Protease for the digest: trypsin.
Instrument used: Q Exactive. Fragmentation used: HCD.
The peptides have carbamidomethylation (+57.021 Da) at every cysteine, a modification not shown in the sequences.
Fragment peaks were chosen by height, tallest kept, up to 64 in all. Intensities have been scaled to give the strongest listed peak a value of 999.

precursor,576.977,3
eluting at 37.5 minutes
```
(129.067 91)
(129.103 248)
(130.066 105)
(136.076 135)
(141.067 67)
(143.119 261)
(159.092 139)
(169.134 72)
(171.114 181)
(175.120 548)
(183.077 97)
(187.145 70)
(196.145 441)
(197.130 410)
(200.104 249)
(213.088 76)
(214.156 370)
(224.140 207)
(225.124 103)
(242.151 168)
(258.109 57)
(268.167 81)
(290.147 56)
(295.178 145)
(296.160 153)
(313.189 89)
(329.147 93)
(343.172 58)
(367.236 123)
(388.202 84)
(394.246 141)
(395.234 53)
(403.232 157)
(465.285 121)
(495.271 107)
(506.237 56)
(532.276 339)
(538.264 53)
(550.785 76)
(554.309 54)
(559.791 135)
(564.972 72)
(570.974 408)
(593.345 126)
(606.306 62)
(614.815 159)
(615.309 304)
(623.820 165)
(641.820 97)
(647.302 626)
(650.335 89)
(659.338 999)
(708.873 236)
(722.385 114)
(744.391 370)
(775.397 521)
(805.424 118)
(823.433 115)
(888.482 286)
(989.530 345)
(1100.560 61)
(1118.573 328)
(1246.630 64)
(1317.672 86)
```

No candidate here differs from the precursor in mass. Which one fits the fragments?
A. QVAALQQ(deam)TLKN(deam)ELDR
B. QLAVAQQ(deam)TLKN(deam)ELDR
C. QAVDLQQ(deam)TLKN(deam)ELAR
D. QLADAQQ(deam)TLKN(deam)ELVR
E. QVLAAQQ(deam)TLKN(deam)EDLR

Option B.

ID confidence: 99%
Peak annotations: {"y1": 175.120, "y2": 290.147, "y3": 403.232, "y4": 532.276, "y5": 647.302, "y6": 775.397, "y6++": 388.202, "y7": 888.482, "y8": 989.530, "y8++": 495.271, "y9": 1118.573, "y9++": 559.791, "y10": 1246.630, "y10++": 623.820, "y11": 1317.672, "y11++": 659.338, "y12++": 708.873, "y13++": 744.391, "b2": 242.151, "b3": 313.189, "y9-H2O": 1100.560, "y9-H2O++": 550.785, "y10-H2O++": 614.815, "y10-NH3++": 615.309, "y11-H2O++": 650.335, "b2-H2O": 224.140, "b2-NH3": 225.124, "b3-H2O": 295.178, "b3-NH3": 296.160, "b4-H2O": 394.246, "b4-NH3": 395.234, "b5-H2O": 465.285, "b6-H2O": 593.345, "b7-H2O": 722.385, "b8-H2O": 823.433, "a2": 214.156, "parent-H2O+++": 570.974, "AV-CO internal": 143.119, "AV internal": 171.114, "AQ internal": 200.104, "QQ(deam) internal": 258.109, "AQQ(deam) internal": 329.147}